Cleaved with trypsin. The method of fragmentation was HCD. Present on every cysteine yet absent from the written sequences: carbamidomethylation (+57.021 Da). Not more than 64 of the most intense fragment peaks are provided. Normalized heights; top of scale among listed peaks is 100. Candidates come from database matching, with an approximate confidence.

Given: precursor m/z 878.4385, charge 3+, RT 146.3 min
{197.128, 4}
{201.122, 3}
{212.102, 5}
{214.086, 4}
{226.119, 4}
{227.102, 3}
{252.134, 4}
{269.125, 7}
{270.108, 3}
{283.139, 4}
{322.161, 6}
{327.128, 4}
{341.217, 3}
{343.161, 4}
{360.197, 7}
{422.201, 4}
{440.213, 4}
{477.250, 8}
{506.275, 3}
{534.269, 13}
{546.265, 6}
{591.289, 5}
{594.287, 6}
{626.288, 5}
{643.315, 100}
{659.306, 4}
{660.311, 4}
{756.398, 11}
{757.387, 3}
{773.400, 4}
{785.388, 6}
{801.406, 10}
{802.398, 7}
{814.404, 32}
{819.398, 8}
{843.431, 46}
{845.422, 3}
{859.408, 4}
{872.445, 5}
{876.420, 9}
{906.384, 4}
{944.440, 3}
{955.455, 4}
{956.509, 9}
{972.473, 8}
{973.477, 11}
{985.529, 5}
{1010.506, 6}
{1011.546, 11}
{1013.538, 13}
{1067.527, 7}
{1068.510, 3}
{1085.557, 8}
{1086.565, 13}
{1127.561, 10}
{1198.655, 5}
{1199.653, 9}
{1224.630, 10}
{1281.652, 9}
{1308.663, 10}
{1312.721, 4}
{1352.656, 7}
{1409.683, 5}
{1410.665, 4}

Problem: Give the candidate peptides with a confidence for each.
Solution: GDIGPPGPQGPPGPQGPNGLSIPGEQGR
Certainty: 0.99

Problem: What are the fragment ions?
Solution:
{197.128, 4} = unknown
{201.122, 3} = int. LS
{212.102, 5} = int. PN
{214.086, 4} = unknown
{226.119, 4} = int. PQ
{227.102, 3} = unknown
{252.134, 4} = int. GPP
{269.125, 7} = int. GPN
{270.108, 3} = unknown
{283.139, 4} = int. GPQ
{322.161, 6} = y6++
{327.128, 4} = unknown
{341.217, 3} = unknown
{343.161, 4} = b4
{360.197, 7} = y3
{422.201, 4} = b5-H2O
{440.213, 4} = b5
{477.250, 8} = unknown
{506.275, 3} = unknown
{534.269, 13} = int. PPGPQG
{546.265, 6} = y5
{591.289, 5} = unknown
{594.287, 6} = b7
{626.288, 5} = y6-NH3
{643.315, 100} = y6
{659.306, 4} = unknown
{660.311, 4} = unknown
{756.398, 11} = y7
{757.387, 3} = unknown
{773.400, 4} = unknown
{785.388, 6} = unknown
{801.406, 10} = unknown
{802.398, 7} = unknown
{814.404, 32} = unknown
{819.398, 8} = b9
{843.431, 46} = y8
{845.422, 3} = unknown
{859.408, 4} = unknown
{872.445, 5} = precursor-H2O+++
{876.420, 9} = b10
{906.384, 4} = unknown
{944.440, 3} = unknown
{955.455, 4} = b11-H2O
{956.509, 9} = y9
{972.473, 8} = unknown
{973.477, 11} = b11
{985.529, 5} = unknown
{1010.506, 6} = unknown
{1011.546, 11} = unknown
{1013.538, 13} = y10
{1067.527, 7} = unknown
{1068.510, 3} = unknown
{1085.557, 8} = unknown
{1086.565, 13} = unknown
{1127.561, 10} = unknown
{1198.655, 5} = unknown
{1199.653, 9} = unknown
{1224.630, 10} = y12
{1281.652, 9} = y13
{1308.663, 10} = unknown
{1312.721, 4} = unknown
{1352.656, 7} = b15
{1409.683, 5} = b16
{1410.665, 4} = unknown

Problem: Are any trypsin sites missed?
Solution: There are none.

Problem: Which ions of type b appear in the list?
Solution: b4, b5, b7, b9, b10, b11, b15 and b16.

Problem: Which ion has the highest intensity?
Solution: The peak at m/z 643.315 is y6: the last 6 residues (PGEQGR), charge 1+.